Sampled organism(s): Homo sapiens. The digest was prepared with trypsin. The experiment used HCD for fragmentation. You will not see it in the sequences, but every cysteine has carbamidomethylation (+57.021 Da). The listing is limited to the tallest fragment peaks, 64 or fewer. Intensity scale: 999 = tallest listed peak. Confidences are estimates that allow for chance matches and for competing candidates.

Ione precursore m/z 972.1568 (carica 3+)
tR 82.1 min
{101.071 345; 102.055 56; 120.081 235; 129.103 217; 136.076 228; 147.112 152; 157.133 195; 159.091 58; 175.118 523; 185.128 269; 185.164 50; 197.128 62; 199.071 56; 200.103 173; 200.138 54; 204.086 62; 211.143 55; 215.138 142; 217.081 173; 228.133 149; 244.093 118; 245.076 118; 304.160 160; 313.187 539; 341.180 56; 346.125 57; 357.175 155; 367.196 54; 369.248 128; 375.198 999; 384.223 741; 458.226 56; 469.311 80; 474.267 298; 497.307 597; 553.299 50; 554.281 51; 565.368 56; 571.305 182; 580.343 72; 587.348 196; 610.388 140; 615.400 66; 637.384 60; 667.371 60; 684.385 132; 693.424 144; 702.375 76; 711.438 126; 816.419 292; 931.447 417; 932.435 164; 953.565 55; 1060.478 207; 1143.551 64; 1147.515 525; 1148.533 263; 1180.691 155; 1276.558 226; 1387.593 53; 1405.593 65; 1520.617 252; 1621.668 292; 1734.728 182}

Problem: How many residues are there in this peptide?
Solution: 26 residues in total.

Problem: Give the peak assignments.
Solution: 175.12 = y_1+; 304.16 = y_2+; 375.20 = y_3+; 474.27 = y_4+; 587.35 = y_5+; 702.38 = y_6+; 816.42 = y_7+; 931.45 = y_8+; 1060.48 = y_9+; 1147.52 = y_10+; 1276.56 = y_11+; 1405.59 = y_12+; 1520.62 = y_13+; 1621.67 = y_14+; 185.13 = b_2+; 313.19 = b_3+; 384.22 = b_4+; 497.31 = b_5+; 610.39 = b_6+; 711.44 = b_7+; 953.57 = b_9+; 1180.69 = b_11+; 1387.59 = y_12-H2O+; 367.20 = b_4-NH3+; 693.42 = b_7-H2O+; 157.13 = a_2+; 469.31 = a_5+; 197.13 = internal IT-H2O; 199.07 = internal TD-H2O; 200.10 = internal QA; 200.14 = internal NI-CO; 215.14 = internal IT; 217.08 = internal TD; 228.13 = internal NI; 244.09 = internal EN; 245.08 = internal DE; 346.13 = internal TDE; 357.18 = internal LEN; 458.23 = internal TLEN; 101.07 = Imm-Q; 102.06 = Imm-E

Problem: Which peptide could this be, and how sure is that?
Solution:
* ALQAIITLENILTDEESEDNDLVAER (prob. 99%)

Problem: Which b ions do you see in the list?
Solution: b2, b3, b4, b5, b6, b7, b9 and b11.

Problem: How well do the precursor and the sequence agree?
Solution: Error in ppm: +1.1 (calculated m/z 972.1558).